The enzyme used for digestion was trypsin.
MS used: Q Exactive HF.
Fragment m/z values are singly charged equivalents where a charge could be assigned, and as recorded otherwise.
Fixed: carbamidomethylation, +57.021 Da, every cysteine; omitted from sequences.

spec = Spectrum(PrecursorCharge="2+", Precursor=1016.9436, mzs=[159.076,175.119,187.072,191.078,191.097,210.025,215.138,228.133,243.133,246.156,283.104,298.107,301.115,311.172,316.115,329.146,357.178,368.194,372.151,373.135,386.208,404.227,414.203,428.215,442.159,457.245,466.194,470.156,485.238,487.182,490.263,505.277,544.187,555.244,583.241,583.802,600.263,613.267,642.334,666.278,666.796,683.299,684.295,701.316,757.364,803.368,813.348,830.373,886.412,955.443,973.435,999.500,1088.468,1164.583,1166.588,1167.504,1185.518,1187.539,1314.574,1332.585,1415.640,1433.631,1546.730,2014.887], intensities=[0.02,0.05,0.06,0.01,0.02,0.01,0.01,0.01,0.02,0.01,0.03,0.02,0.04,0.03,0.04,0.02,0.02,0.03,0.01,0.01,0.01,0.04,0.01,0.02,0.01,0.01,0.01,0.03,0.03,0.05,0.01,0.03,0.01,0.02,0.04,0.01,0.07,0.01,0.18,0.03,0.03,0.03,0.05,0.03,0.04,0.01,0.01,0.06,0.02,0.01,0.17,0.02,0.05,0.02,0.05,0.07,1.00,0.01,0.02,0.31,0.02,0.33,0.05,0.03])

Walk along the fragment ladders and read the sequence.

Precursor m/z 1016.9436, charge 2+, neutral mass 2031.873 Da.

y ions: C-terminus first, starting mass water plus a proton (19.018):
y1 175.119: +156.101 = R
y2 246.156: +71.037 = A
y4 404.227: +158.071 = maybe A + S, or G + T; order not shown
y5 505.277: +101.050 = T
y6 642.334: +137.057 = H
y7 757.364: +115.030 = D
y8 886.412: +129.048 = E
y9 973.435: +87.023 = S
y10 1088.468: +115.033 = D
y11 1185.518: +97.050 = P
y12 1332.585: +147.067 = F
y13 1433.631: +101.046 = T
y14 1546.730: +113.099 = L/I
The gap from the last y ion to the whole peptide (MH+) is 486.15, which corresponds to an unresolved gap

b-ion ladder, read starting at the N-terminus, from a single proton (1.007):
b? 187.072: +186.065 = maybe W, or A + D, or E + G; order not shown
b? 316.115: +129.043 = E
b? 373.135: +57.020 = G
b? 487.182: +114.047 = N
b? 600.263: +113.081 = L/I
b? 701.316: +101.053 = T

What the steps support is <186.065>EGNLTFPDSEDHT<158.071>AR; they leave the rest open. L is written for L/I.

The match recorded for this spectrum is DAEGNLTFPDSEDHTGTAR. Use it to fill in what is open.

186.065 Da is DA, whose residues add up to 186.064.
158.071 Da is GT, whose residues add up to 158.069.
Calculated mass 2031.877 Da; observed 2031.873 Da.

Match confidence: high
Peak assignments: 159.076: a2, 175.119: y1, 187.072: b2, 215.138: int. LT, 228.133: int. NL, 246.156: y2, 283.104: int. EGN-H2O, 298.107: b3-H2O, 301.115: int. EGN, 316.115: b3, 372.151: int. AEGN, 373.135: b4, 386.208: int. GNLT, 404.227: y4, 414.203: int. EGNL, 470.156: b5-NH3, 487.182: b5, 505.277: y5, 544.187: int. PDSED, 583.241: b6-NH3, 600.263: b6, 642.334: y6, 666.796: y12++, 683.299: b7-H2O, 684.295: b7-NH3, 701.316: b7, 757.364: y7, 830.373: b8-H2O, 886.412: y8, 973.435: y9, 1088.468: y10, 1167.504: y11-H2O, 1185.518: y11, 1314.574: y12-H2O, 1332.585: y12, 1415.640: y13-H2O, 1433.631: y13, 1546.730: y14